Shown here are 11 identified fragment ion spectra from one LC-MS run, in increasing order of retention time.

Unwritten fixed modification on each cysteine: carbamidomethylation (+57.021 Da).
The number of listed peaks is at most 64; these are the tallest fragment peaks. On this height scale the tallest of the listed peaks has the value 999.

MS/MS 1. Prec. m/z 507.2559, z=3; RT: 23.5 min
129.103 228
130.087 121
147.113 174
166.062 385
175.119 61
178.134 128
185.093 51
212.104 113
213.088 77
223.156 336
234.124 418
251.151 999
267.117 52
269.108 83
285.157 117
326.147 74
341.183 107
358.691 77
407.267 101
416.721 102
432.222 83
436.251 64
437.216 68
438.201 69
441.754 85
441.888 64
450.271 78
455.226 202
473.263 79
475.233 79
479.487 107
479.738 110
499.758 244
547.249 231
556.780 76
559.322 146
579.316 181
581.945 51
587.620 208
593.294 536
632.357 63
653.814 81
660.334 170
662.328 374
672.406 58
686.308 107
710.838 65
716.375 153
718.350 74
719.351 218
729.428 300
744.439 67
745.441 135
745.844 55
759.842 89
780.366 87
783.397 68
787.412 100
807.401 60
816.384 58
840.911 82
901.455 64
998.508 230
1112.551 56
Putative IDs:
1. SRPKDEFLDQER (0.90)
Fragment annotation: 175.119 -> y1; 432.222 -> y3; 547.249 -> y4; 660.334 -> y5; 807.401 -> y6
Looks chimeric with: LHPDKNPNNPNAHGDFLK (4+), giving 147.113 -> y1; 251.151 -> b2; 407.267 -> y3; 579.316 -> y5; 716.375 -> y6; 787.412 -> y7; 901.455 -> y8; 998.508 -> y9; 1112.551 -> y10

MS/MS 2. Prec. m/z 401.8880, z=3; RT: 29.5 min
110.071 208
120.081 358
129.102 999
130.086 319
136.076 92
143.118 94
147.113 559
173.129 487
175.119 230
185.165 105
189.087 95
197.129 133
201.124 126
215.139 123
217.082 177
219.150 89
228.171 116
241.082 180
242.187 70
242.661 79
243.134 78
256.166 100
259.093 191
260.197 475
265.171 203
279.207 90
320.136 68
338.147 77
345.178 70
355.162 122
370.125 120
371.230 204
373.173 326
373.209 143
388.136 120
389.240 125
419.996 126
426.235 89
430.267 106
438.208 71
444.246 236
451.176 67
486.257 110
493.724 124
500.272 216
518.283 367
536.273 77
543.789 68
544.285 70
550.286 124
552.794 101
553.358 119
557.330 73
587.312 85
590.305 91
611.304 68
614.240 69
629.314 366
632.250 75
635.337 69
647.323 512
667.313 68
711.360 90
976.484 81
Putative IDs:
1. VKSEIEEELK (0.99)
Fragment annotation: 147.113 -> y1; 260.197 -> y2; 389.240 -> y3; 518.283 -> y4; 647.323 -> y5; 976.484 -> y8; 552.794 -> y9(2+); 228.171 -> b2; 444.246 -> b4; 557.330 -> b5; 129.102 -> y1-18; 130.086 -> y1-17; 242.187 -> y2-18; 371.230 -> y3-18; 500.272 -> y4-18; 629.314 -> y5-18; 543.789 -> y9-18(2+); 544.285 -> y9-17(2+); 426.235 -> b4-18; 345.178 -> int. KSE; 370.125 -> int. EEE-18; 388.136 -> int. EEE

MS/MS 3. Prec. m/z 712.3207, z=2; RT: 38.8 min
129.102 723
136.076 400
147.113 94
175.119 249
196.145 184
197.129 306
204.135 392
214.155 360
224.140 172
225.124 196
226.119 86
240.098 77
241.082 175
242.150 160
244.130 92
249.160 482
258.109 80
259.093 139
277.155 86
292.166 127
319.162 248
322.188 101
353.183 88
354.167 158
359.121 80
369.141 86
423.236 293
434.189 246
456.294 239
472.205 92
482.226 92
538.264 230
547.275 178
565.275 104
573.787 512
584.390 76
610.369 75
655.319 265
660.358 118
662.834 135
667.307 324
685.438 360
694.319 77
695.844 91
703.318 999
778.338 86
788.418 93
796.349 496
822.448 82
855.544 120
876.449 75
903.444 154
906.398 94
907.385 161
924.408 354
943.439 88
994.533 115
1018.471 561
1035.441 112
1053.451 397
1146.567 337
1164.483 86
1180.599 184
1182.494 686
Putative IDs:
1. QLEEQEEDTFR (0.99)
Fragment annotation: 175.119 -> y1; 322.188 -> y2; 423.236 -> y3; 538.264 -> y4; 667.307 -> y5; 796.349 -> y6; 924.408 -> y7; 1053.451 -> y8; 1182.494 -> y9; 242.150 -> b2; 778.338 -> y6-18; 906.398 -> y7-18; 907.385 -> y7-17; 1035.441 -> y8-18; 1164.483 -> y9-18; 224.140 -> b2-18; 225.124 -> b2-17; 353.183 -> b3-18; 354.167 -> b3-17; 482.226 -> b4-18; 214.155 -> a2; 703.318 -> prec-18(2+); 240.098 -> int. EQ-18; 241.082 -> int. EE-18; 258.109 -> int. EQ; 259.093 -> int. EE
Looks chimeric with: LYKDDQLLDDGK (2+), giving 147.113 -> y1; 204.135 -> y2; 277.155 -> b2; 319.162 -> y3; 434.189 -> y4; 547.275 -> y5; 660.358 -> y6; 788.418 -> y7; 876.449 -> b7; 903.444 -> y8; 1018.471 -> y9; 1146.567 -> y10

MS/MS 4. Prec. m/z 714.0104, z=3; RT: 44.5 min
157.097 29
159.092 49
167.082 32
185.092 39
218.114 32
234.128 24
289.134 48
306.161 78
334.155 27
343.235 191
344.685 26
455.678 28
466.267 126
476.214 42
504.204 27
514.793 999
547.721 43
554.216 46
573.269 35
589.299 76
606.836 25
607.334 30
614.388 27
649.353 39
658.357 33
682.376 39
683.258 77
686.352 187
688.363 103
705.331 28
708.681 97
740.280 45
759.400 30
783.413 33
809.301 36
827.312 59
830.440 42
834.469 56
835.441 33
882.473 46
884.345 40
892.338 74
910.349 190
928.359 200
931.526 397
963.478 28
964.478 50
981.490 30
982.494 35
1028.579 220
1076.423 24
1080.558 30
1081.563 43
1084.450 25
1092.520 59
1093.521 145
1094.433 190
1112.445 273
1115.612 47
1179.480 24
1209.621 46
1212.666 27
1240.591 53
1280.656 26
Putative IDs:
1. AGACGHEGSTPSPPGYSAIPVK (0.99)
Fragment annotation: 343.235 -> y3; 614.388 -> y6; 834.469 -> y8; 931.526 -> y9; 466.267 -> y9(2+); 1028.579 -> y10; 514.793 -> y10(2+); 1115.612 -> y11; 1212.666 -> y12; 606.836 -> y12(2+); 554.216 -> b6; 683.258 -> b7; 740.280 -> b8; 827.312 -> b9; 928.359 -> b10; 1112.445 -> b12; 809.301 -> b9-18; 910.349 -> b10-18; 455.678 -> b10-18(2+); 504.204 -> b11-18(2+); 1094.433 -> b12-18; 547.721 -> b12-18(2+); 1084.450 -> a12; 157.097 -> int. PS-28; 167.082 -> int. PS-18; 185.092 -> int. PS; 476.214 -> int. PGYSA; 573.269 -> int. PPGYSA; 589.299 -> int. PGYSAI; 607.334 -> y12(2+) 13C

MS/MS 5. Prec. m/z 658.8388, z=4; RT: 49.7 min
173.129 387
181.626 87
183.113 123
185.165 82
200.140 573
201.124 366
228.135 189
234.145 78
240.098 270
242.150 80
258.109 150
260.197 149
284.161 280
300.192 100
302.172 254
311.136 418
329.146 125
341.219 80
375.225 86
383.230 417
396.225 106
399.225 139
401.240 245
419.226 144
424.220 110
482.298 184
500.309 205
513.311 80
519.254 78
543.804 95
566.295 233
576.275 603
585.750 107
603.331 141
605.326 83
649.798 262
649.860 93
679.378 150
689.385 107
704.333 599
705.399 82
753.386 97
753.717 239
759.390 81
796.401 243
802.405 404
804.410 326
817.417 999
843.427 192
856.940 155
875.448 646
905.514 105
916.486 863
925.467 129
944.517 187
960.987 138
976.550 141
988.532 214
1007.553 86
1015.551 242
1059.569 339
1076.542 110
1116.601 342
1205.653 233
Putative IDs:
1. NLEQQVAHGQQGHPTASAVLFGQSK (0.90)
Fragment annotation: 234.145 -> y2; 419.226 -> y4; 566.295 -> y5; 679.378 -> y6; 1007.553 -> y10; 1205.653 -> y12; 603.331 -> y12(2+); 856.940 -> y17(2+); 925.467 -> y18(2+); 960.987 -> y19(2+); 759.390 -> y22(3+); 802.405 -> y23(3+); 228.135 -> b2; 200.140 -> a2
Looks chimeric with: SITVVLQGENTR (2+), giving 201.124 -> b2; 302.172 -> b3; 401.240 -> b4; 500.309 -> b5; 519.254 -> y4; 576.275 -> y5; 704.333 -> y6; 817.417 -> y7; 916.486 -> y8; 1015.551 -> y9; 1116.601 -> y10

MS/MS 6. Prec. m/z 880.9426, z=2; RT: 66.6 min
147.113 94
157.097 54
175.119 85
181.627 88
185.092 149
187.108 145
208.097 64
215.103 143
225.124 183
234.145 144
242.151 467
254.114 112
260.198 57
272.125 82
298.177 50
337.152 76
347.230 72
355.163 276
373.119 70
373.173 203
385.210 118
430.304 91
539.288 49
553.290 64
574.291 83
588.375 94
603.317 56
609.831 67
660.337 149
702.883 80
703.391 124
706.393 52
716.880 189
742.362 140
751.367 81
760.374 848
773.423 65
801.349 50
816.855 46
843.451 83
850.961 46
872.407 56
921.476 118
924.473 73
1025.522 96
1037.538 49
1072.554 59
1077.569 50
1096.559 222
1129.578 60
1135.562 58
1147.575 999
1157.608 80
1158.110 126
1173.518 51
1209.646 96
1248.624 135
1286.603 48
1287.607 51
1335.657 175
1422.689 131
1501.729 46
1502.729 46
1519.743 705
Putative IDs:
1. LQPSSTPESMDQLLSK (0.99)
Fragment annotation: 147.113 -> y1; 234.145 -> y2; 347.230 -> y3; 588.375 -> y5; 921.476 -> y8; 1147.575 -> y10; 574.291 -> y10(2+); 1248.624 -> y11; 1335.657 -> y12; 1422.689 -> y13; 1519.743 -> y14; 760.374 -> y14(2+); 242.151 -> b2; 1173.518 -> b11; 1501.729 -> y14-18; 1502.729 -> y14-17; 751.367 -> y14-18(2+); 225.124 -> b2-17; 157.097 -> int. PS-28; 185.092 -> int. PS; 254.114 -> int. PSS-18; 272.125 -> int. PSS; 373.173 -> int. PSST

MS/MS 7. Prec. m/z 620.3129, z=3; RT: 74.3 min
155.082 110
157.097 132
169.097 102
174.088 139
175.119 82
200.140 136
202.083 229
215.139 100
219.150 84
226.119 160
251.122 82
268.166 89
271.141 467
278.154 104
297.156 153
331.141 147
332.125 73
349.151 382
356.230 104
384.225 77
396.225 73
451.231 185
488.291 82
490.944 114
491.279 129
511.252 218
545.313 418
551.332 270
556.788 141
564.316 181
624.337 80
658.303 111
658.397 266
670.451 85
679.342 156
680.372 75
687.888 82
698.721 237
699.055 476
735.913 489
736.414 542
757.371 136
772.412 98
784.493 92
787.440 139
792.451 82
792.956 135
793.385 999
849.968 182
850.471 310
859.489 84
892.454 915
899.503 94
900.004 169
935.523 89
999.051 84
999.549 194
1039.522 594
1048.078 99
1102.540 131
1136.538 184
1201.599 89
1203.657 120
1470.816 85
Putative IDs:
1. MFEHLVNSNELGPIMK (0.90)
Fragment annotation: 278.154 -> y2; 488.291 -> y4; 545.313 -> y5; 658.397 -> y6; 787.440 -> y7; 658.303 -> b5; 757.371 -> b6; 251.122 -> a2

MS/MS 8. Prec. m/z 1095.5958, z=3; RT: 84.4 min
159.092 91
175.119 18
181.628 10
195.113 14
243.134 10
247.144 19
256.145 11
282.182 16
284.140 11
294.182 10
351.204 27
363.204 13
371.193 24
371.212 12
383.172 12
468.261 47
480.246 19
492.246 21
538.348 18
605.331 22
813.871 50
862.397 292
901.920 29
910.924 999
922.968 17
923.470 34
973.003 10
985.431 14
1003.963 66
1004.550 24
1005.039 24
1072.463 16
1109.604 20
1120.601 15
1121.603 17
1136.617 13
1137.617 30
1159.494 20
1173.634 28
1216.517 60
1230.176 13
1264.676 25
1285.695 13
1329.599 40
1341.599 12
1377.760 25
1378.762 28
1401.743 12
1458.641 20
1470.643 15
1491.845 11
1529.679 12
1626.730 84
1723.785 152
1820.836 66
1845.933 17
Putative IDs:
1. LEQLSGAQLAGPLPSSSSAIIQNQEQVHLLR (0.90)
Fragment annotation: 175.119 -> y1; 538.348 -> y4; 1136.617 -> y9; 1264.676 -> y10; 1377.760 -> y11; 1137.617 -> y21(2+); 243.134 -> b2; 371.193 -> b3; 1378.762 -> y11 13C
Looks chimeric with: IAWPPPAELGSSGSTMEEGFK (2+), giving 294.182 -> y2; 351.204 -> y3; 468.261 -> b4; 480.246 -> y4; 985.431 -> y9; 1072.463 -> y10; 1159.494 -> y11; 1216.517 -> y12; 1329.599 -> y13; 1458.641 -> y14; 1529.679 -> y15; 1626.730 -> y16; 1723.785 -> y17; 1820.836 -> y18

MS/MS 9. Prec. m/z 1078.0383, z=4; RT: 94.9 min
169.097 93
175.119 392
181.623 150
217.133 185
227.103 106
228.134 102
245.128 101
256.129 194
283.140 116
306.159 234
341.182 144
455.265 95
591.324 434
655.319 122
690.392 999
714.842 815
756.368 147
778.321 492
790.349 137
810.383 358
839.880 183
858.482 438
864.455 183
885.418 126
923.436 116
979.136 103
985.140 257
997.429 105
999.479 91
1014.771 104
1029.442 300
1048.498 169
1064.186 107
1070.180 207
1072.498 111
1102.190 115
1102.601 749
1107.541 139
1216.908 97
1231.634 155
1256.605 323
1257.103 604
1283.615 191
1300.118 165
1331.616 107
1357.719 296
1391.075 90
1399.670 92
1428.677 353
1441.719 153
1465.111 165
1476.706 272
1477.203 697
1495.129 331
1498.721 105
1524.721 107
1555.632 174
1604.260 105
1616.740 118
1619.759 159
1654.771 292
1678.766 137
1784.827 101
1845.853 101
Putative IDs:
1. [Acetyl]-AQVLHVPAPFPGTPGQASPATFPSKEPEPPYSVETPYGYR (0.90)
Fragment annotation: 175.119 -> y1; 655.319 -> y5; 756.368 -> y6; 885.418 -> y7; 1331.616 -> y11; 1428.677 -> y12; 714.842 -> y12(2+); 1654.771 -> y14; 1048.498 -> y18(2+); 1256.605 -> y22(2+); 1300.118 -> y23(2+); 1399.670 -> y25(2+); 1476.706 -> y27(2+); 1604.260 -> y30(2+); 341.182 -> b3; 591.324 -> b5; 690.392 -> b6; 858.482 -> b8; 1102.601 -> b10; 1357.719 -> b13; 169.097 -> int. PA; 217.133 -> int. PF-28; 227.103 -> int. EP; 228.134 -> int. QV; 245.128 -> int. PF; 256.129 -> int. PGT; 283.140 -> int. PGQ; 1257.103 -> y22(2+) 13C; 1477.203 -> y27(2+) 13C

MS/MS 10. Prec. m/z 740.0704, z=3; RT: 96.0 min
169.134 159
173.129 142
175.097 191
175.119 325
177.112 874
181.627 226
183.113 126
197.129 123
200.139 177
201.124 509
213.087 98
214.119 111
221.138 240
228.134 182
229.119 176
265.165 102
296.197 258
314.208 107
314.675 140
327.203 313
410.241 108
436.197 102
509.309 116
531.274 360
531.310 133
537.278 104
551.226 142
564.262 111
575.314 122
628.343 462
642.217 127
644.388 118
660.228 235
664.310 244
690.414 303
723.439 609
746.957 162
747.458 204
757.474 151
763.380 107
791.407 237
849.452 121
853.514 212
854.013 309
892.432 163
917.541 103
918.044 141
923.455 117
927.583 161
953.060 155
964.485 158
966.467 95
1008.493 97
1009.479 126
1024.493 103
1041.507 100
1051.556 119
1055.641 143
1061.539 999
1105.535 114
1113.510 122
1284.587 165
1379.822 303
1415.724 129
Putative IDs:
1. NLVTVLYPSGIPDAQLQAYR (0.90)
Fragment annotation: 175.119 -> y1; 537.278 -> y4; 849.452 -> y7; 964.485 -> y8; 1061.539 -> y9; 531.274 -> y9(2+); 1415.724 -> y13; 228.134 -> b2; 327.203 -> b3; 410.241 -> b4-18; 509.309 -> b5-18; 200.139 -> a2; 296.197 -> int. LVT-18; 314.208 -> int. LVT

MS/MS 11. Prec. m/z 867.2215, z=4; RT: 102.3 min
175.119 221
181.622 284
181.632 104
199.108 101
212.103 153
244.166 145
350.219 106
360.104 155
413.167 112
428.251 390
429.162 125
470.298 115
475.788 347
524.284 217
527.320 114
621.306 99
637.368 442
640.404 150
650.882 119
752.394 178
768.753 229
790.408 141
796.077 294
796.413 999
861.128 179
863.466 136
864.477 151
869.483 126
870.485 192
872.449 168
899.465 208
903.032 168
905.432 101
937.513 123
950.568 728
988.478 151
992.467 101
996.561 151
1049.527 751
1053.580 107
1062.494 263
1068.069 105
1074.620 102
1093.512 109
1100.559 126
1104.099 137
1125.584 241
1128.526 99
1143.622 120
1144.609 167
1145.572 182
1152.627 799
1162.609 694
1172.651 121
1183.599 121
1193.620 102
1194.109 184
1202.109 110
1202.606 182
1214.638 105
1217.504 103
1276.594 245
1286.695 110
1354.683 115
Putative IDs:
1. LPQGQLPEGELPTDDAGGASIKDLLPNVLVPSPK (0.90)
Fragment annotation: 244.166 -> y2; 428.251 -> y4; 527.320 -> y5; 640.404 -> y6; 950.568 -> y9; 475.788 -> y9(2+); 903.032 -> y18(2+); 1053.580 -> y21(2+); 1104.099 -> y22(2+); 1152.627 -> y23(2+); 768.753 -> y23(3+); 524.284 -> b5; 637.368 -> b6; 863.466 -> b8; 1049.527 -> b10; 1162.609 -> b11; 1145.572 -> b23(2+); 1202.109 -> b24(2+); 1143.622 -> y23-18(2+); 1144.609 -> b11-18; 199.108 -> int. PT; 212.103 -> int. PN; 413.167 -> int. PEGE; 429.162 -> int. PTDD; 470.298 -> int. IKDL; 1202.606 -> b24(2+) 13C

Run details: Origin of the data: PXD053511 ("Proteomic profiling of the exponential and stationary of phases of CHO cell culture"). Species: Cricetulus griseus. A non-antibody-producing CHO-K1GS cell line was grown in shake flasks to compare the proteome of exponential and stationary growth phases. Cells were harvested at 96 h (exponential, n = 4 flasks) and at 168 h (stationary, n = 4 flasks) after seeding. Recorded for this sample: strain: CHO-K1GS (non-antibody producing); material: cell pellet; medium: CD FortiCHO with 4 mM L-glutamine; treatment: cycloheximide before harvest; dose: 100 µg/ml for 5 min; time: 96 h (exponential phase). The digesting enzyme was trypsin. Precursors were fragmented using HCD; instrument: Orbitrap Eclipse.